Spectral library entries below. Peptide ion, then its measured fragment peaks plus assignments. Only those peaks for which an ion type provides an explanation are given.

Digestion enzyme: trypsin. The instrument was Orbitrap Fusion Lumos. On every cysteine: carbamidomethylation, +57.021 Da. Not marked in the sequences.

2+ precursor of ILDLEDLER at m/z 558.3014
175.119/7.9 (y(1))
199.180/35.9 (a(2))
201.123/3.1 (LD-CO internal)
215.138/1.2 (LE-CO internal)
227.175/10.1 (b(2))
229.118/3.3 (LD internal)
243.133/1.1 (LE internal)
287.135/1.3 (y(2)-NH3)
304.161/1.5 (y(2))
342.202/10.7 (b(3))
358.160/2.6 (DLE internal)
417.245/9.4 (y(3))
473.189/2.0 (DLED internal)
515.242/1.1 (y(4)-NH3)
532.271/9.7 (y(4))
661.312/17.9 (y(5))
774.397/25.4 (y(6))
871.412/1.8 (y(7)-H2O)
872.402/3.2 (y(7)-NH3)
889.424/100.0 (y(7))
1002.508/31.2 (y(8))
Assignment confidence: 99%